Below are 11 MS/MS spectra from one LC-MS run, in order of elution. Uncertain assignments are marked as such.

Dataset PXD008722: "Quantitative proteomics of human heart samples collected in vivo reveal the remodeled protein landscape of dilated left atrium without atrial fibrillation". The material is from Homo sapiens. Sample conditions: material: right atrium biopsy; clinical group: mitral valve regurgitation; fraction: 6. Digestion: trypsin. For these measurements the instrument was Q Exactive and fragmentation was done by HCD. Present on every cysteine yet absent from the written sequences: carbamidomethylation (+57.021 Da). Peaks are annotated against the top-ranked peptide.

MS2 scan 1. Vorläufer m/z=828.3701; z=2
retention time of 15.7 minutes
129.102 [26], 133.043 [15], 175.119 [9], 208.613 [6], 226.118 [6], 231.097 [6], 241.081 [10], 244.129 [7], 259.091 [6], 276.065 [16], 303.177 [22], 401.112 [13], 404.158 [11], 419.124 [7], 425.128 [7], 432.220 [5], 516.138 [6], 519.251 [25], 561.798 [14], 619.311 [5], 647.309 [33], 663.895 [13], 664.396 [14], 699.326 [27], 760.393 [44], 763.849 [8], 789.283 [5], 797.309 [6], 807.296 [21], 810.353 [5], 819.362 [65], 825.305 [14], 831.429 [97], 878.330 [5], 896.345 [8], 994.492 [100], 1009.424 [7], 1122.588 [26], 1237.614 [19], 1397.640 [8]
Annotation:
y8 994.492
y7 831.429
precursor-H2O^2 819.362
y6 760.393
y5 647.309
y11^2 699.326
y9 1122.588
y4 519.251
y2 303.177
b6-H2O 807.296
y10 1237.614
int CD 276.065
immonium C(cam) 133.043
y9^2 561.798
b6 825.305
b3-H2O 401.112
int CDK 404.158
b2-H2O 241.081
y1 175.119
y11 1397.640
y12^2 763.849
b7 896.345
b3 419.124
b8 1009.424
int DK 244.129
a2 231.097
b2 259.091
b4-H2O 516.138
a6 797.309
b7-H2O 878.330
y10^2 619.311
y3 432.220
First choice: EECDKYALQSQ[+0.9840]QR
ID confidence: 95%
Alternative assignments: EECDKYALQSQQ[+0.9840]R 5%

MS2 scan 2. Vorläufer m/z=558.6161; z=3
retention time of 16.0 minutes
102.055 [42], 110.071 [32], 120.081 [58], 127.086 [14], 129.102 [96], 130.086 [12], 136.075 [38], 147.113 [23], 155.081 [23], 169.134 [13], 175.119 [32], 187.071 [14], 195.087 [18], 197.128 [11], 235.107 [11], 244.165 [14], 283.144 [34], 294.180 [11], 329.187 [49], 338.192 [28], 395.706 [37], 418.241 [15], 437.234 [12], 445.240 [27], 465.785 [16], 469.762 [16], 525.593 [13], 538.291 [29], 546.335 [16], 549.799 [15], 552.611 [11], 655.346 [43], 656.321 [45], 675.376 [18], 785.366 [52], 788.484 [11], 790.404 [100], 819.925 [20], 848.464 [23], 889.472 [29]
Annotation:
y1-H2O 129.102
immonium E 102.055
immonium H 110.071
y11^2 538.291
y7^2 338.192
y1 147.113
y7 675.376
y5^2 244.165
y1-NH3 130.086
First choice: QEDSHSGQKGMAVLGK via the M+2 peak
ID confidence: 30%
Alternative assignments: another sequence or form 70%

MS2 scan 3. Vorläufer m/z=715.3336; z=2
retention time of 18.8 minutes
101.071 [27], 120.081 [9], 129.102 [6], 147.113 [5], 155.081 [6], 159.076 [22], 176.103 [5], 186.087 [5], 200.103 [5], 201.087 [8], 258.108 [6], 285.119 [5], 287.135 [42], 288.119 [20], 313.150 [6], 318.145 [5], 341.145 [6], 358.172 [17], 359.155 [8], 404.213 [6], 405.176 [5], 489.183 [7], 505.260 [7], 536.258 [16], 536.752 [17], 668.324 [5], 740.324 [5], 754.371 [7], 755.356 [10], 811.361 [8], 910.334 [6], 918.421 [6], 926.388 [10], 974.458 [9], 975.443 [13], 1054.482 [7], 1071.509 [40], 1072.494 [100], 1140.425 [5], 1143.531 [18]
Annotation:
y10 1072.494
b3 287.135
immonium Q 101.071
b2 159.076
y11 1143.531
y10^2 536.752
b4 358.172
y9 975.443
y7 755.356
int TAAN[+0.9840] 359.155
y10-H2O 1054.482
y5 505.260
int PG 155.081
int AAN[+0.9840] 258.108
y1-H2O 129.102
y8 918.421
b4-NH3 341.145
y4 404.213
int PGYS 405.176
y1 147.113
int PGY 318.145
int QA 200.103
y6 668.324
int GQ 186.087
First choice: TGQAPGYSYTAAN[+0.9840]K
ID confidence: 95%

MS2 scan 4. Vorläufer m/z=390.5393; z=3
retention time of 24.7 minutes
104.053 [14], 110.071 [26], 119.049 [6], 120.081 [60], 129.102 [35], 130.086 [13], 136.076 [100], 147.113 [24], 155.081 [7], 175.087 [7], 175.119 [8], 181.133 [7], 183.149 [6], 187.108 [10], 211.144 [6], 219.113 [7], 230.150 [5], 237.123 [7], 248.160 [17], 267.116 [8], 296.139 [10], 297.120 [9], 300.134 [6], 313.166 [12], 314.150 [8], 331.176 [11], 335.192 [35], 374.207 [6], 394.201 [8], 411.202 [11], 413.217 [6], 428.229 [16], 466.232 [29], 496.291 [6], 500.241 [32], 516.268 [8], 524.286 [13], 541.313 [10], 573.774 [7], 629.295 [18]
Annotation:
immonium Y 136.076
y3 335.192
y1-H2O 129.102
y4 466.232
y1 147.113
y5 629.295
y2 248.160
b3 428.229
immonium M 104.053
y1-NH3 130.086
b4-NH3 524.286
b2-H2O 313.166
b3-NH3 411.202
b2 331.176
b4 541.313
b2-NH3 314.150
int PL 211.144
int W[+15.9949]PL 413.217
int PLY 374.207
int PL-CO 183.149
int W[+15.9949]P 300.134
y2-H2O 230.150
First choice: KW[+15.9949]PLYMSTK
ID confidence: 75%
Alternative assignments: another sequence or form 25%

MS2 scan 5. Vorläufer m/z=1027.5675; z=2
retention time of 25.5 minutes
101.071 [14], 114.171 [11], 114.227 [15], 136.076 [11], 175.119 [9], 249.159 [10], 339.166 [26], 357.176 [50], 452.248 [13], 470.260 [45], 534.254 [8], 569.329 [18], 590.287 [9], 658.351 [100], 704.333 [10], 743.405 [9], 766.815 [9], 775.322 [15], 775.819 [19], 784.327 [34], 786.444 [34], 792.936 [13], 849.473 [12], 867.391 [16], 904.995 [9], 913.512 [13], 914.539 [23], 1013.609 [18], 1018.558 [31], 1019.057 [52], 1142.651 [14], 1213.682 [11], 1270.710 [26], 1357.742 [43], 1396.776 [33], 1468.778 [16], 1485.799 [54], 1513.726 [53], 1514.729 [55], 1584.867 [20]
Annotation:
y6 658.351
y14 1485.799
precursor-NH3^2 1019.057
b3 357.176
b4 470.260
y13 1357.742
y7 786.444
b13 1396.776
precursor-H2O^2 1018.558
y12 1270.710
b3-H2O 339.166
y8 914.539
y15 1584.867
b5 569.329
y9 1013.609
y14-NH3 1468.778
immonium Q 101.071
y10 1142.651
b4-H2O 452.248
y17^2 913.512
y15^2 792.936
y16^2 849.473
y11 1213.682
y14^2 743.405
y1 175.119
y17-NH3^2 904.995
First choice: EVQLVQSGAEVKKPGESLR
ID confidence: 99%

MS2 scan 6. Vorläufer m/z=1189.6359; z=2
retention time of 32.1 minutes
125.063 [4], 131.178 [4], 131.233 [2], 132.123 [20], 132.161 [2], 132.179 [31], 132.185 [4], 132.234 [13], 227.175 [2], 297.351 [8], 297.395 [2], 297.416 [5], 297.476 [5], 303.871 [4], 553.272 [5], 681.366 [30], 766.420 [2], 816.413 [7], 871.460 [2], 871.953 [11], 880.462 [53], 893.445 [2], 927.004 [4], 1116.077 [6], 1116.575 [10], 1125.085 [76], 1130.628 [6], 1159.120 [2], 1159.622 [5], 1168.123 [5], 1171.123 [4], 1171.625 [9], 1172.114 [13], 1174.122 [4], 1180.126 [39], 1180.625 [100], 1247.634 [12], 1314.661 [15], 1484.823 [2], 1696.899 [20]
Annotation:
precursor-NH3^2 1180.625
y16^2 880.462
precursor-H2O^2 1180.126
y6 681.366
b15 1696.899
y12 1247.634
y16-NH3^2 871.953
b20^2 isotope 1116.575
b9 1130.628
b20^2 1116.077
b16^2 927.004
y14^2 766.420
y8 893.445
y16-H2O^2 871.460
b2 227.175
b13 1484.823
First choice: LLIYDNNKRPSGIPDRFSGSK via the M+1 peak
ID confidence: 90%

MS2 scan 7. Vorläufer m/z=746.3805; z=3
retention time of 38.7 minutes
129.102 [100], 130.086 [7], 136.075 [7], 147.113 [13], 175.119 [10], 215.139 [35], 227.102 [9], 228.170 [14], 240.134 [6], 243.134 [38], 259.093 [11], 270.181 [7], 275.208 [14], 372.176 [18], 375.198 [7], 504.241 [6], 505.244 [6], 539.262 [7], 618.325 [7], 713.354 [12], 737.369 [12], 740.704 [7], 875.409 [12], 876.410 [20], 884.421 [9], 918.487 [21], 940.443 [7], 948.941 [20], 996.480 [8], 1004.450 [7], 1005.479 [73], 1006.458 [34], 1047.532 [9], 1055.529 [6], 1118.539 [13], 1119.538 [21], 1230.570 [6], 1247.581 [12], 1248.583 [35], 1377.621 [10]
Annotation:
y1-H2O 129.102
y17^2 1005.479
y8 918.487
y16^2 948.941
b2 228.170
y2 275.208
y1 147.113
y18^3 713.354
y15-H2O^2 875.409
y15^2 884.421
y17-H2O^2 996.480
y1-NH3 130.086
precursor-NH3^3 740.704
b9 1055.529
First choice: VKLEQQVDDLEGSLEQEKK plus a sodium ion in place of a proton (+21.982 Da), site not determined
ID confidence: 40%
Alternative assignments: another sequence or form 60%

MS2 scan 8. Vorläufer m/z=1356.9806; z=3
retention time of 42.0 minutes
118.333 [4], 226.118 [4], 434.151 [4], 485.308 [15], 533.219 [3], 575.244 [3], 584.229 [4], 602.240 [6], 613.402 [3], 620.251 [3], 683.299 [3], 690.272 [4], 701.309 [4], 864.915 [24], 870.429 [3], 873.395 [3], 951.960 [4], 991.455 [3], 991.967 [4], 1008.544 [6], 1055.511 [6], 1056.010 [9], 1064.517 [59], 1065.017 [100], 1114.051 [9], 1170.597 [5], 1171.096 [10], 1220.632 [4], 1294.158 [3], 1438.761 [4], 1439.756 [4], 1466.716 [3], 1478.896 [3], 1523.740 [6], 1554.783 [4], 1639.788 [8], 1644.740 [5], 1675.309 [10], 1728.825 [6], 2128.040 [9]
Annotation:
y18^2 isotope 1065.017
y18^2 1064.517
y4 485.308
y20^2 isotope 1171.096
y18 2128.040
y18-NH3^2 1056.010
y19^2 1114.051
y8 1008.544
b7-H2O 602.240
y18-H2O^2 1055.511
y20^2 1170.597
y16^2 951.960
b8-H2O 701.309
y12 isotope 1439.756
int PQYADD 690.272
y12 1438.761
b3-H2O 226.118
y5 613.402
y15^2 870.429
b6 533.219
int PQYAD 575.244
b10-H2O 873.395
b7 620.251
First choice: VSGSSDSVATMNSEEFVLVPQYADDNSTKHEEKPQLK via the M+2 peak
ID confidence: 60%
Alternative assignments: VSGSSDSVATMN[+0.9840]SEEFVLVPQYADDNSTKHEEKPQLK via the M+1 peak 25%

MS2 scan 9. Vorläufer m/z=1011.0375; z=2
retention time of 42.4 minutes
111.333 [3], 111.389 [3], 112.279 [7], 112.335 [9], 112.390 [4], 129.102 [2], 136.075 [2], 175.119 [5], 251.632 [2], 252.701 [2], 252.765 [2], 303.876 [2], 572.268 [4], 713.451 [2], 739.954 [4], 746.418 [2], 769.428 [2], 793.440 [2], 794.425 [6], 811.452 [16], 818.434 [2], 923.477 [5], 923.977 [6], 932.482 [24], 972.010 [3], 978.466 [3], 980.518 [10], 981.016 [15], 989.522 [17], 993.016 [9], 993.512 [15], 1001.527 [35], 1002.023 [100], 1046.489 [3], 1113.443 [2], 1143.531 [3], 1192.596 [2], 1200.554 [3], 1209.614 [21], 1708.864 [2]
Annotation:
precursor-NH3^2 1002.023
precursor-H2O^2 1001.527
y15^2 932.482
y9 1209.614
b7 811.452
b7-NH3 794.425
y15-NH3^2 923.977
y1 175.119
b15^2 923.477
y9-NH3 1192.596
b7-H2O 793.440
First choice: RRAQLADSFHLQQFFR via the M+1 peak
ID confidence: 60%
Alternative assignments: another sequence or form 40%

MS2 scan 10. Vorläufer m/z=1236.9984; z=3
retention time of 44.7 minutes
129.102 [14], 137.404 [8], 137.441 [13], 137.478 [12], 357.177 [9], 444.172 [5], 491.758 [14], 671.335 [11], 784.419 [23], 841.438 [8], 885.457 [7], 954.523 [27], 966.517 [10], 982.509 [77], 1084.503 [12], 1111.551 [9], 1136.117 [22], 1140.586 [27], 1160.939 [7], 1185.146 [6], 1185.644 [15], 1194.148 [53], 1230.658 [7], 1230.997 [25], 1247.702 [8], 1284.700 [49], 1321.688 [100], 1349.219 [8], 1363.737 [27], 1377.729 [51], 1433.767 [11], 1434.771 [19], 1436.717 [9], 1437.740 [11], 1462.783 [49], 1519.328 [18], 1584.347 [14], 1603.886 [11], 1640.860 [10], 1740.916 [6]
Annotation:
y12 1321.688
y9 982.509
b23^2 1194.148
y26^2 1377.729
y24^2 1284.700
y28^2 1462.783
b26^2 1363.737
b9 954.523
b11 1140.586
precursor-NH3^3 1230.997
b7 784.419
y21^2 1136.117
y29^2 1519.328
b23-NH3^2 1185.644
y9^2 491.758
b6 671.335
y31^2 1640.860
y13 1436.717
y10 1111.551
int NEI 357.177
y25^2 1349.219
b8 841.438
y33^3 1160.939
precursor-H2O^3 1230.658
y8 885.457
y33^2 1740.916
b23-H2O^2 1185.146
int AENE 444.172
First choice: VKAENEIGIGEPSLPSRPVVAKDPIEPPGPPTNFR via the M+1 peak
ID confidence: 90%

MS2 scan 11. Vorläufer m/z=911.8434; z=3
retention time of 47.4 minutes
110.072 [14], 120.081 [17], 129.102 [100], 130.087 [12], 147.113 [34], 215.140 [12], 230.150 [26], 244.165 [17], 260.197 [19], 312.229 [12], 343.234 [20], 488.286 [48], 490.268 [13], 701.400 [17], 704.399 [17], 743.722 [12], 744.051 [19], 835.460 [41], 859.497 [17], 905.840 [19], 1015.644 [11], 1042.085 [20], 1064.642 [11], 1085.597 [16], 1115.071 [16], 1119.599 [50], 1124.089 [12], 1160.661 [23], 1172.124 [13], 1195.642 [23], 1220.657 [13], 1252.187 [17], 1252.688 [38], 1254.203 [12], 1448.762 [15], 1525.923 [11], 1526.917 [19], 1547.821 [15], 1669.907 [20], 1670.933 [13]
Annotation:
y1-H2O 129.102
y23^2 isotope 1252.688
y1 147.113
b2 230.150
y22^2 1195.642
y19^2 1042.085
b3 343.234
precursor-NH3^3 905.840
y2 260.197
y23^2 1252.187
y20^2 1085.597
b21-H2O^2 1115.071
immonium H 110.072
b9-H2O^2 490.268
y1-NH3 130.087
b21^2 1124.089
y9 1015.644
First choice: TKLGYSPLHQAAQQGHTDIVTLLLK via the M+1 peak
ID confidence: 90%